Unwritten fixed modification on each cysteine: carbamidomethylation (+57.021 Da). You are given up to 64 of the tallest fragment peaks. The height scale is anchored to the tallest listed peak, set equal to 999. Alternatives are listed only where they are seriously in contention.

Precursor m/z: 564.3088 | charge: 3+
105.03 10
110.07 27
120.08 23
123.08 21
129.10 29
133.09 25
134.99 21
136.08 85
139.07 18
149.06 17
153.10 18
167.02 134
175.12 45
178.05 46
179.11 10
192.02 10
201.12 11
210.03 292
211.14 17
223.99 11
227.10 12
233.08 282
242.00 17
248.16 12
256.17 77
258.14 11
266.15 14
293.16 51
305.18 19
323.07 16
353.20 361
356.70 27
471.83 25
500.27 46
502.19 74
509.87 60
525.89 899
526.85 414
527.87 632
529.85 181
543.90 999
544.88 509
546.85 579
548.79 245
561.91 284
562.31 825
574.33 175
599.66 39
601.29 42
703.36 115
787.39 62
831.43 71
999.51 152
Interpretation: AALLPEPPAGAEGSAAIR
Est. probability: 90%
Chemical formula: C74H123N21O24
Intensity explained: 11%
Bond coverage: 7 of 17
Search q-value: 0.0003
Source protein: UBX domain-containing protein (CHLRE_03g200100v5, A0A2K3DZI1)
Residues: 425-442
Precursor neutral mass: 1689.905 Da
Order not fixed by the main ion series: A1-L3, L4-E6, P8-A9, G10-A11, G13-I17
Explained peaks:
| m/z | ion |
|---|---|
| 548.79 | y12++ |
| 574.33 | y6 |
| 999.51 | y11 |
| 703.36 | y7 |
| 256.17 | b3 |
| 831.43 | y9 |
| 500.27 | y11++ |
| 175.12 | y1 |

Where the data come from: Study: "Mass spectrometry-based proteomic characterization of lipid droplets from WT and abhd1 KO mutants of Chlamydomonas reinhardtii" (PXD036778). Organism(s): Chlamydomonas reinhardtii. Sample conditions: material: isolated lipid droplets; treatment: nitrogen starvation; genotype: abhd1-2 knockout. Protease used: trypsin. Tandem mass spectra were obtained on Q Exactive HF.